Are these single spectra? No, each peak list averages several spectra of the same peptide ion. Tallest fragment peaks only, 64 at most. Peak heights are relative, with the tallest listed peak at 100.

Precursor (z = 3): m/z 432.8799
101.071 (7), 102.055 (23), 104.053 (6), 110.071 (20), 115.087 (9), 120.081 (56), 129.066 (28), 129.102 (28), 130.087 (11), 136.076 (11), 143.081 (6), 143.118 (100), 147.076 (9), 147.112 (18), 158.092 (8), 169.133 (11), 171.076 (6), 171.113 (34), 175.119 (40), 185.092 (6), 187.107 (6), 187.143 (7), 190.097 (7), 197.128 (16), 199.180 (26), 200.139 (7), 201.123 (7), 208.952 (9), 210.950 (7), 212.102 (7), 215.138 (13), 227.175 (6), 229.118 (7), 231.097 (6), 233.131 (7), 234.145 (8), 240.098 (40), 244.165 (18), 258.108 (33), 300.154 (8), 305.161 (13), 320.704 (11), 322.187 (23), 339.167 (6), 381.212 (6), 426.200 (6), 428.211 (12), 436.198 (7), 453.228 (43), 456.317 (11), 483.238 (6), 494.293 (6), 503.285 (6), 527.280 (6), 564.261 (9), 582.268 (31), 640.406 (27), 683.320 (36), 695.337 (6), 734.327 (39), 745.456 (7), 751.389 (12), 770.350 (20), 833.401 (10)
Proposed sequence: AVEQVSTEMFR
Estimated confidence: near certain
Chemical formula: C55H89N15O19S
Matched intensity: 56%
Bond coverage: 9 of 10
Protein match: Aconitate hydratase A (acnA, P25516)
Residues whose order the peaks leave open: A1-V2
Peak identities:
y1	175.119
y2	322.187
y3	453.228
y4	582.268
y5	683.320
y6	770.350
b2	171.113
b3	300.154
b4	428.211
b5	527.280
y1-NH3	158.092
y2-NH3	305.161
y3-NH3	436.198
y4-H2O	564.261
a2	143.118
internal VS	187.107
internal VE-CO	201.123
internal VE	229.118
internal TE	231.097
internal EQ-H2O	240.098
internal EQ	258.108
Imm-Q	101.071
Imm-E	102.055
Imm-M	104.053
Imm-F	120.081

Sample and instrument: The sample was prepared from Escherichia coli. Fragmentation | HCD.